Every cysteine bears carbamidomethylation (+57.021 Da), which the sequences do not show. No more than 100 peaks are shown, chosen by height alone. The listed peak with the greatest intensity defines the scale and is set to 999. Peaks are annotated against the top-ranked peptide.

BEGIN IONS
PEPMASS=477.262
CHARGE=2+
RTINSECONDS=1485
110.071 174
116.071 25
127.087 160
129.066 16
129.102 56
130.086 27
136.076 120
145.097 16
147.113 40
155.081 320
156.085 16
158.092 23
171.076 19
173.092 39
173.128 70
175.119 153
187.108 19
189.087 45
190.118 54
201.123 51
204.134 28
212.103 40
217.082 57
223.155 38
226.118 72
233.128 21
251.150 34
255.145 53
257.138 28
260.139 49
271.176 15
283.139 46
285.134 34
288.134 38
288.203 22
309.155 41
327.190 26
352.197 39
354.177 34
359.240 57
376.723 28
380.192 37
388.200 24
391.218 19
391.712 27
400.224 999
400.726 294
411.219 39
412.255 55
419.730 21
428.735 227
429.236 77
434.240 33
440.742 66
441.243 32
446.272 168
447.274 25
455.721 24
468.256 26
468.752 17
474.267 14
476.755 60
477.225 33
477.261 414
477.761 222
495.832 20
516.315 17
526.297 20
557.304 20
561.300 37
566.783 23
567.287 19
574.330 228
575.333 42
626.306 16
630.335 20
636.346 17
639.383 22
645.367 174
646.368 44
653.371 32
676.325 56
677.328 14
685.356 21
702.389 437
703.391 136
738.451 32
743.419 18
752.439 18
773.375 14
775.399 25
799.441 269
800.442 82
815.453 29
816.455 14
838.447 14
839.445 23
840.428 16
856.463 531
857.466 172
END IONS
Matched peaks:
mz,ion
110.071,imm H
158.092,y1-NH3
175.119,y1
223.155,a2
251.150,b2
352.197,a3
380.192,b3
446.272,y4
447.274,y4 13C
468.256,p-H2O(2+)
477.261,p(2+)
477.761,p(2+) 13C
557.304,y6-NH3
574.330,y6
575.333,y6 13C
685.356,y7-H2O
Likeliest peptide: HLEGALASR (75%)

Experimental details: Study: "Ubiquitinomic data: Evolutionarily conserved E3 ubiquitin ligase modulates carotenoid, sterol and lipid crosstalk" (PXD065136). Organism(s): Phaffia rhodozyma. Recorded for this sample: strain: CBS 6938; material: cells; time: 12 h culture; extract: K-ε-GG ubiquitin remnant peptide enrichment. Cleaved with trypsin. The measurements used Q Exactive HF-X as the mass spectrometer and HCD for fragmentation.